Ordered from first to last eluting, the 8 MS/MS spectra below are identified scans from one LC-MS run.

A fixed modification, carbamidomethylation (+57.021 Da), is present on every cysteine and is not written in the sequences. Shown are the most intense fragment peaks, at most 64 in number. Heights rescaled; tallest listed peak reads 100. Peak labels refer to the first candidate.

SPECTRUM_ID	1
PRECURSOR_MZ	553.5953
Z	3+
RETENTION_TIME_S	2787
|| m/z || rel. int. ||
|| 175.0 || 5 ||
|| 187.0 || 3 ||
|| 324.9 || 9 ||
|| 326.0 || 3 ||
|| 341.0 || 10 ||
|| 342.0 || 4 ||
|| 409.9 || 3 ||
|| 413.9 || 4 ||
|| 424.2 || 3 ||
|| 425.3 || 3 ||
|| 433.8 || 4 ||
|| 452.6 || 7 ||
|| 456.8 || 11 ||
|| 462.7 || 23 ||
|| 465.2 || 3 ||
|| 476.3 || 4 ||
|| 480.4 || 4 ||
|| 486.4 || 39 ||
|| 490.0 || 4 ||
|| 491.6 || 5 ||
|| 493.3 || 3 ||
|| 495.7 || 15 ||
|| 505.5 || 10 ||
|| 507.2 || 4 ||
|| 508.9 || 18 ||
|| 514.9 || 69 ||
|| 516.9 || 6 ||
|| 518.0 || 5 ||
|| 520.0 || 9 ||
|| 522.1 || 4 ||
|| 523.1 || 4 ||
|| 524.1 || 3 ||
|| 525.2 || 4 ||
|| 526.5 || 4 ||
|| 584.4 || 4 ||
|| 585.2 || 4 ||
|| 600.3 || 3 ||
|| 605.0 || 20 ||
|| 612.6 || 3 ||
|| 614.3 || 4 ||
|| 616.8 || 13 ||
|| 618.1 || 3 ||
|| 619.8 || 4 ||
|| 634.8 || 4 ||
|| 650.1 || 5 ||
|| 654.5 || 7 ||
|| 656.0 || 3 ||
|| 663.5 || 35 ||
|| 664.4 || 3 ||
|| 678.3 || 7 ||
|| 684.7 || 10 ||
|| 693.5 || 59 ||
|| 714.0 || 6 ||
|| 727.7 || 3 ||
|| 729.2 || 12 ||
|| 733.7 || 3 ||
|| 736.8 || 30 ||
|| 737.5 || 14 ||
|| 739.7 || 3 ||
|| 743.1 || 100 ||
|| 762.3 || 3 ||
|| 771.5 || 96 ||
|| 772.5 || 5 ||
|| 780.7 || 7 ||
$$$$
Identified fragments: 175.0 [y2], 634.8 [y12^2], 663.5 [y13^2], 736.8 [y14^2], 187.0 [b2], 693.5 [b13^2], 462.7 [b13^3], 743.1 [b14^2], 495.7 [b14^3], 771.5 [b15^2], 514.9 [b15^3], 684.7 [b13-H2O^2 or b13-NH3^2]
Candidates, best first:
  DAFGTAHRAHSSM[+15.9949]VGV	very high, 99%
PTMs: oxidation on M13
Elemental formula: C69H107N23O23S

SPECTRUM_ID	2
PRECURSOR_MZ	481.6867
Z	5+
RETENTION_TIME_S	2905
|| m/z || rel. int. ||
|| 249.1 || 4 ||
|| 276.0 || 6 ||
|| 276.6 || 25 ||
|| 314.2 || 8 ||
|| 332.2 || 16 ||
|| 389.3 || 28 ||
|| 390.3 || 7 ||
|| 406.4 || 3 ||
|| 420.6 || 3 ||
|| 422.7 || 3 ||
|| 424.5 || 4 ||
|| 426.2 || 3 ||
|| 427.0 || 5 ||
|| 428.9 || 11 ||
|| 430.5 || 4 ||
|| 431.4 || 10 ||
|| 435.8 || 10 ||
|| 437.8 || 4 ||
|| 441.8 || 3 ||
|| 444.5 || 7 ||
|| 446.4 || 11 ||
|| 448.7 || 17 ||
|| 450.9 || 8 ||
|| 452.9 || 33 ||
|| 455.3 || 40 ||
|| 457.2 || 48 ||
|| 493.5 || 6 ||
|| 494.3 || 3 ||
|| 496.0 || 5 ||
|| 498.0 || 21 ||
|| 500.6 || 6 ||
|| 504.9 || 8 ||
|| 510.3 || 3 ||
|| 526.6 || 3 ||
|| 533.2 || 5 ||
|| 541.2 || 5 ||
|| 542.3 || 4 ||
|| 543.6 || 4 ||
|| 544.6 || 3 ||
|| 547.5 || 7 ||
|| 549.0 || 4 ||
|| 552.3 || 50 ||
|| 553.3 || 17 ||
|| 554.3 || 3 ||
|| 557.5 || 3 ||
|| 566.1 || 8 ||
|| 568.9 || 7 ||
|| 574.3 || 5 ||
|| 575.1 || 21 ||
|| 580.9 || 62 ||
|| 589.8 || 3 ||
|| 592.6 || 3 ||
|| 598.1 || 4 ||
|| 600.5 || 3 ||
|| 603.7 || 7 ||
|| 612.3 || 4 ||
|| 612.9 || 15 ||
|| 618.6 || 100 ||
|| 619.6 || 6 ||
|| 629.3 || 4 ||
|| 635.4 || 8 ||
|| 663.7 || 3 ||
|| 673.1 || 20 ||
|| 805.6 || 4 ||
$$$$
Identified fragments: 389.3 [y3], 552.3 [y4], 276.6 [y4^2], 580.9 [b16^3], 618.6 [b17^3], 390.3 [y3 iso1], 553.3 [y4 iso1]
Candidates, best first:
  DKKLGKAIVQKRDGTTLYLTR	high, 90%
PTMs: none
Elemental formula: C106H186N32O31

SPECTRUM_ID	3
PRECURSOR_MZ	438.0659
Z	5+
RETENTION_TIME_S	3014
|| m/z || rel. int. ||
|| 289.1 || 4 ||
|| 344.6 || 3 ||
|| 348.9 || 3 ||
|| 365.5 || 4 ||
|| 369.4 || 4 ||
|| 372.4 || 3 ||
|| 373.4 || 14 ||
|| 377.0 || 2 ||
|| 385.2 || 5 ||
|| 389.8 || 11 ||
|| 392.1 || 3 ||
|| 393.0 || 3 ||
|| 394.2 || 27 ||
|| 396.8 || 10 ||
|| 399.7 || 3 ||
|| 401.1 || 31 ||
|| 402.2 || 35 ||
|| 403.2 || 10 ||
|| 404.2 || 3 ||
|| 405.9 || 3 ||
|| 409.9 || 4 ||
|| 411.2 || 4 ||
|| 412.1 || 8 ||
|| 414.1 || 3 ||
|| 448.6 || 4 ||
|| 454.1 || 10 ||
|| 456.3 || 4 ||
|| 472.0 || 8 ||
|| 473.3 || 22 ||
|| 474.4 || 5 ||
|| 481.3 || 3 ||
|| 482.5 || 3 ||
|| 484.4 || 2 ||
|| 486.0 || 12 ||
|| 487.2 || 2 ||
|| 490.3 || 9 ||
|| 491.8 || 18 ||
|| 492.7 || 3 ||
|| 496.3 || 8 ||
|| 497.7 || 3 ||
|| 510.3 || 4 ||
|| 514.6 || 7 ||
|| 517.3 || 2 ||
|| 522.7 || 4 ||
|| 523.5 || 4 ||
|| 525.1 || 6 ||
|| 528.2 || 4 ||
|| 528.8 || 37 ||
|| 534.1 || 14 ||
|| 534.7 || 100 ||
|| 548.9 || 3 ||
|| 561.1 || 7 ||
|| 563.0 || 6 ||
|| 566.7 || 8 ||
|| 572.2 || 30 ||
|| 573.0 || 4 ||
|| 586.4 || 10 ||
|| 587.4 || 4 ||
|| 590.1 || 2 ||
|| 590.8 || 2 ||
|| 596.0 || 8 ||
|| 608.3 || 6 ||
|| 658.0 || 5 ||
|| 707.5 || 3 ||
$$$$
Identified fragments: 289.1 [y2], 402.2 [y3], 473.3 [y4], 586.4 [y5], 454.1 [b11^3], 491.8 [b12^3], 572.2 [b14^3], 534.1 [b9^2 or y13^3], 403.2 [y3 iso1], 474.4 [y4 iso1]
Candidates, best first:
  DNKKTRIIPRHLQLAIRN	very high, 98%
PTMs: none
Elemental formula: C95H168N34O25

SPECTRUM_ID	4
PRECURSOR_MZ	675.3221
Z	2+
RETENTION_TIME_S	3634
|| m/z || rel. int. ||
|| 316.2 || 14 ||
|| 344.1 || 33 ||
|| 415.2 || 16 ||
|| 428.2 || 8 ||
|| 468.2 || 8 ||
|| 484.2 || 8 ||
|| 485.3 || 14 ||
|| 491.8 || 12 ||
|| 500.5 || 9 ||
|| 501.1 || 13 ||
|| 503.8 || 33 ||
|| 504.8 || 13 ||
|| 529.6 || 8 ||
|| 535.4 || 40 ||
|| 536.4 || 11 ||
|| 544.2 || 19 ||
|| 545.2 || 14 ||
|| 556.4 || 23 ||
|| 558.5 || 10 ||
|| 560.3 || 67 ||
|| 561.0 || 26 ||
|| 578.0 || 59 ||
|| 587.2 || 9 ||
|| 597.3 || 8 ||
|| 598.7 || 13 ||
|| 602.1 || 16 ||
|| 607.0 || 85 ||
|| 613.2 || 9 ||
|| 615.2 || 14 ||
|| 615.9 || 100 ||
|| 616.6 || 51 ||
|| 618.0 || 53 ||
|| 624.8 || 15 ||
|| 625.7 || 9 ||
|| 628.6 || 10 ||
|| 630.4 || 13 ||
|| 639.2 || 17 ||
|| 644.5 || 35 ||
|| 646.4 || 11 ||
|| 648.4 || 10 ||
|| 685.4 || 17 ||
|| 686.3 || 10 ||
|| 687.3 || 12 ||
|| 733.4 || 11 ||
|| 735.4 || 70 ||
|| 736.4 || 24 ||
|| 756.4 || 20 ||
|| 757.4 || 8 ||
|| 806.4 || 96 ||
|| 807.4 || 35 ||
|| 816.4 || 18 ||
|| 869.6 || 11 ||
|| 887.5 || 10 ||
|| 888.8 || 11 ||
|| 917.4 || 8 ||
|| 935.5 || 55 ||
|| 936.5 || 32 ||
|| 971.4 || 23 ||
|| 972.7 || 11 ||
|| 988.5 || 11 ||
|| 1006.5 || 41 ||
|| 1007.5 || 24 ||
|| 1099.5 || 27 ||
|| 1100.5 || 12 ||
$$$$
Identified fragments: 535.4 [y4], 735.4 [y6], 806.4 [y7], 935.5 [y8], 1006.5 [y9], 503.8 [y9^2], 560.3 [y10^2], 618.0 [y11^2], 344.1 [b3], 415.2 [b4], 544.2 [b5], 615.2 [b6], 971.4 [b9], 1099.5 [b10], 615.9 [b11^2], 988.5 [y9-H2O], 597.3 [b6-H2O], 316.2 [a3], 536.4 [y4 iso1], 736.4 [y6 iso1], 807.4 [y7 iso1], 936.5 [y8 iso1], 1007.5 [y9 iso1], 1100.5 [b10 iso1]
Candidates, best first:
  DDIAEAAERKMT	very high, 99%
PTMs: none
Elemental formula: C54H92N16O22S

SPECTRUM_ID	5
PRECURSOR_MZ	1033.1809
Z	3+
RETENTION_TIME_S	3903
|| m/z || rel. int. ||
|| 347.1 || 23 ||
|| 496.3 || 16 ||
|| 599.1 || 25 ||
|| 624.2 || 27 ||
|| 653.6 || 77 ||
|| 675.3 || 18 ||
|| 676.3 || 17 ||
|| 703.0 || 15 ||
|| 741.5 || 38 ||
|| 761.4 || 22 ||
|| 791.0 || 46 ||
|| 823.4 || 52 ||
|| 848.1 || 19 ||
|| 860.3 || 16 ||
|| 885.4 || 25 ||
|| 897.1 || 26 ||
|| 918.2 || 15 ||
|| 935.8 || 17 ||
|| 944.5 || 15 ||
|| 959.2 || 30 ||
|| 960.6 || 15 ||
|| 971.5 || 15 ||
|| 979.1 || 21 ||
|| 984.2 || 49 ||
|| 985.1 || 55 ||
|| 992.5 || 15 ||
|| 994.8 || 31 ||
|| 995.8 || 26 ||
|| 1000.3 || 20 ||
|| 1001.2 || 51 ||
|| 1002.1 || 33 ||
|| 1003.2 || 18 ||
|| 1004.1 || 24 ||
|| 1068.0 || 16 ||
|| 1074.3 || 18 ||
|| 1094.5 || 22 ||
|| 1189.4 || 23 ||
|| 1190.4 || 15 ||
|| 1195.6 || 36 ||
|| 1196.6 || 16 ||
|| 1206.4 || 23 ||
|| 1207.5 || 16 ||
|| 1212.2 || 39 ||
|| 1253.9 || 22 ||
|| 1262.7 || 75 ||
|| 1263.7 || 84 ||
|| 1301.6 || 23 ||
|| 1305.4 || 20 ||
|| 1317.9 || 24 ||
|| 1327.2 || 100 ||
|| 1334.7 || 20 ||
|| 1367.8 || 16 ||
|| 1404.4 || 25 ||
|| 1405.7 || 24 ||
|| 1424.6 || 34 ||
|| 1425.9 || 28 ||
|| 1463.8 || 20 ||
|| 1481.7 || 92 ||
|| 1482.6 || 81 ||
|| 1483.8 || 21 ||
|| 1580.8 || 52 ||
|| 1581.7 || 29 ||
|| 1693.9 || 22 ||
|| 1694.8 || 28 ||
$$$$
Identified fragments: 496.3 [y4], 624.2 [y5], 823.4 [y7], 1094.5 [y10], 1195.6 [y11], 1424.6 [y14], 1481.7 [y15], 741.5 [y15^2], 1580.8 [y16], 791.0 [y16^2], 1693.9 [y17], 897.1 [y18^2], 1068.0 [y22^2], 1212.2 [y24^2], 1262.7 [y25^2], 1327.2 [y26^2], 994.8 [y29^3], 347.1 [b3], 675.3 [b6], 1206.4 [b11], 1305.4 [b12], 653.6 [b12^2], 1404.4 [b13], 703.0 [b13^2], 1301.6 [b26^2], 984.2 [b29^3], 1074.3 [b10-H2O], 1189.4 [b11-NH3], 885.4 [b18-H2O^2], 1367.8 [y13 or y27-NH3^2], 1190.4 [b11-NH3 iso1], 1196.6 [y11 iso1], 1207.5 [b11 iso1], 1482.6 [y15 iso1], 1581.7 [y16 iso1], 1694.8 [y17 iso1]
Candidates, best first:
  DACVKTCEAGNVVIVGGGDTATVAKKYGKE	very high, 99%
PTMs: only the fixed ones
Elemental formula: C130H217N37O46S2

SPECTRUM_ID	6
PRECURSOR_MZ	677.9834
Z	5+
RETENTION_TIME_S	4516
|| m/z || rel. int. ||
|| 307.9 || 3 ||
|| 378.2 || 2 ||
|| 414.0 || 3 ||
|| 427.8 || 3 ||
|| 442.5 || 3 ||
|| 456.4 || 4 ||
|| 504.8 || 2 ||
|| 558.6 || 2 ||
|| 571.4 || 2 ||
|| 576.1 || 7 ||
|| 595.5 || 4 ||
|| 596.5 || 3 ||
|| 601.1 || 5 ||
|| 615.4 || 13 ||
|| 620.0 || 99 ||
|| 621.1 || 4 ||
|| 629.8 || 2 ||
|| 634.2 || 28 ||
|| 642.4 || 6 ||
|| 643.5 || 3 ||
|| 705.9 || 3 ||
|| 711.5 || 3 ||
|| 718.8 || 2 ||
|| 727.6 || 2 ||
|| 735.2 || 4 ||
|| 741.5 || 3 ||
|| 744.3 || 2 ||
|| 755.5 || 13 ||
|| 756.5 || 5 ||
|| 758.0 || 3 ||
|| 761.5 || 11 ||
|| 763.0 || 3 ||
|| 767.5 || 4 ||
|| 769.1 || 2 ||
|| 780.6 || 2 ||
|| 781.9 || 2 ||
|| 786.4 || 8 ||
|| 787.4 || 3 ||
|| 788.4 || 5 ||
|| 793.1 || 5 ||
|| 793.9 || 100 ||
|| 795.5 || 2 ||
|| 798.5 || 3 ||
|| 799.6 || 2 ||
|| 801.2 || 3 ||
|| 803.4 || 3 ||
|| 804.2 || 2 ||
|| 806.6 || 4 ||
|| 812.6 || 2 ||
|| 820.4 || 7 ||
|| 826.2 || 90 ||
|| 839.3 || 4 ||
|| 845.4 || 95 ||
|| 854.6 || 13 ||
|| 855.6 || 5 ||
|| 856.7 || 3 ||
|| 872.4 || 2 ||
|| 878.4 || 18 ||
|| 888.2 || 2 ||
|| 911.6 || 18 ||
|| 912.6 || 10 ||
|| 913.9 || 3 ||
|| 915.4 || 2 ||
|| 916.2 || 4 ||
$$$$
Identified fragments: 761.5 [y23^3], 793.9 [y24^3], 826.2 [y25^3], 642.4 [b6], 755.5 [b7], 854.6 [b8], 911.6 [b9], 643.5 [b6 iso1], 756.5 [b7 iso1], 855.6 [b8 iso1], 912.6 [b9 iso1]
Candidates, best first:
  AGMRLILVGPPGAGKGTQAPNIQKKYGIAHLATG	high, 90%
PTMs: none
Elemental formula: C151H253N45O41S

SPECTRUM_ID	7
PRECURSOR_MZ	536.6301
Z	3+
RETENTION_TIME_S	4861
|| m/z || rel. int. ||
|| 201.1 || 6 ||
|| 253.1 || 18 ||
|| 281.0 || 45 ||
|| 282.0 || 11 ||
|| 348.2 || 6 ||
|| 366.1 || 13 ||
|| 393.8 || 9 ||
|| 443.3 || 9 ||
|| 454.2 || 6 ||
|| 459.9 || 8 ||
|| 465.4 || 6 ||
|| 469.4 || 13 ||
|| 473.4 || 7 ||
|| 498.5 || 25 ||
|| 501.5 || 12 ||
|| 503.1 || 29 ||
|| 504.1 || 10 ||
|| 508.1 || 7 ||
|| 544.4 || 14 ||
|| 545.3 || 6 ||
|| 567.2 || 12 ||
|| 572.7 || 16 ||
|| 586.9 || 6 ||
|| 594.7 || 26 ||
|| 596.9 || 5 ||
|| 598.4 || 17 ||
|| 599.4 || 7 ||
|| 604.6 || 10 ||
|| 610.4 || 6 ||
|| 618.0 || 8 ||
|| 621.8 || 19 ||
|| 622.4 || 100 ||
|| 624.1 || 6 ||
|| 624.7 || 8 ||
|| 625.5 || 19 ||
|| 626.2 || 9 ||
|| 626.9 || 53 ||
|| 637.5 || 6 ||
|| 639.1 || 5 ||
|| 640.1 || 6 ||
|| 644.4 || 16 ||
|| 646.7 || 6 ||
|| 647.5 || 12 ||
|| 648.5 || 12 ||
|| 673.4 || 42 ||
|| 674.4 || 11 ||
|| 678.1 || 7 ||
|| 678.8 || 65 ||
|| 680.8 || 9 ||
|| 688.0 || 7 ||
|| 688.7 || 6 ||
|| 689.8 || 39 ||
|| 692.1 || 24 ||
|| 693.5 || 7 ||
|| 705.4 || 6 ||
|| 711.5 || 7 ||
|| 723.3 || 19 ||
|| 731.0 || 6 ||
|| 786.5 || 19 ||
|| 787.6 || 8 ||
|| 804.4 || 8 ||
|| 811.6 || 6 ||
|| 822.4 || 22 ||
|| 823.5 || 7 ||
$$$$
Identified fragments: 473.4 [y4], 544.4 [y5], 673.4 [y6], 786.5 [y7], 393.8 [y7^2], 443.3 [y8^2], 572.7 [y10^2], 621.8 [y11^2], 678.8 [y12^2], 253.1 [b2], 366.1 [b3], 723.3 [b6], 822.4 [b7], 348.2 [b3-H2O], 705.4 [b6-H2O], 804.4 [b7-H2O], 545.3 [y5 iso1], 674.4 [y6 iso1], 787.6 [y7 iso1], 823.5 [b7 iso1]
Candidates, best first:
  DHLVEEVLEARLKG	very high, 99%
PTMs: none
Elemental formula: C70H118N20O23

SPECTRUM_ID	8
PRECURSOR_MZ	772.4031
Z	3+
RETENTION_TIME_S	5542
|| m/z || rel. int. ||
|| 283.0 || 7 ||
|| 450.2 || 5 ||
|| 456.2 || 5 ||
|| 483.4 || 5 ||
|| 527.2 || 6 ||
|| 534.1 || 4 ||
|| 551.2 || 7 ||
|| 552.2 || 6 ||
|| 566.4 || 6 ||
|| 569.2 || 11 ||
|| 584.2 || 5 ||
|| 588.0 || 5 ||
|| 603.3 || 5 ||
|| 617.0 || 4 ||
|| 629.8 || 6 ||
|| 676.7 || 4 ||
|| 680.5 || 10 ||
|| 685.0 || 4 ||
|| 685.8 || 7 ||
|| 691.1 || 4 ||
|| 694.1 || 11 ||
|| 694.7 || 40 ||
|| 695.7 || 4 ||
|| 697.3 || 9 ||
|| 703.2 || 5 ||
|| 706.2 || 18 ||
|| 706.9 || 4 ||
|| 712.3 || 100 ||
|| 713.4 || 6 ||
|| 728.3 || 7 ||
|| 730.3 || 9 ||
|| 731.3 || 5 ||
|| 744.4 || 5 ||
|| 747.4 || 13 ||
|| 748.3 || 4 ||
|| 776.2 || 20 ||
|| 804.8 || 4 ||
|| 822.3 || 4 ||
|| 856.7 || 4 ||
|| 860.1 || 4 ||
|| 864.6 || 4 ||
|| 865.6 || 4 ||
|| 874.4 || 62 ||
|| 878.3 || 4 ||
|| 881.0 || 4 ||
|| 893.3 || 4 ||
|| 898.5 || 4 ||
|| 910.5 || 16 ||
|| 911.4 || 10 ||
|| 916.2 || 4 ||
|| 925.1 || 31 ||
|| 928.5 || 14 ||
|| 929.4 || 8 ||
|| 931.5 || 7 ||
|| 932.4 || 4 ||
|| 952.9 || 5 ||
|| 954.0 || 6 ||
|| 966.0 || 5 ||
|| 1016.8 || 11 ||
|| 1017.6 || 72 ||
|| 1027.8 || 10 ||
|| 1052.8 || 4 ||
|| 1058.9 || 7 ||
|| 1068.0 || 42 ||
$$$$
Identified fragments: 569.2 [y5], 928.5 [y8], 456.2 [b4], 527.2 [b5], 588.0 [b11^2], 694.7 [b13^2], 776.2 [b14^2], 874.4 [b16^2], 1068.0 [b20^2], 712.3 [b20^3], 450.2 [y4-H2O], 747.4 [y7-H2O], 910.5 [y8-H2O], 1027.8 [y19-H2O^2 or y9], 748.3 [y7-H2O iso1], 911.4 [y8-H2O iso1], 929.4 [y8 iso1]
Candidates, best first:
  DKLVAKLSGFDNVYPVTGQTY	very high, 99%
PTMs: none
Elemental formula: C106H163N25O33

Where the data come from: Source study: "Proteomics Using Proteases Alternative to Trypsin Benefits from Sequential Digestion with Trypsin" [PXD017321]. Taxon: Schizosaccharomyces pombe OY26. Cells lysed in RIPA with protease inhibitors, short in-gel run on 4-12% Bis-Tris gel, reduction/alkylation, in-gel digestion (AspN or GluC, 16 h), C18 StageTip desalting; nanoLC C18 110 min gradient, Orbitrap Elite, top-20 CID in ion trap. Sample conditions: strain: oy26; material: whole cell lysate; extract: in-gel digest with AspN. Digestion protease: Asp-N. Data were collected with CID fragmentation on LTQ Orbitrap Elite. The fragment scans are low resolution (about ±0.5 m/z).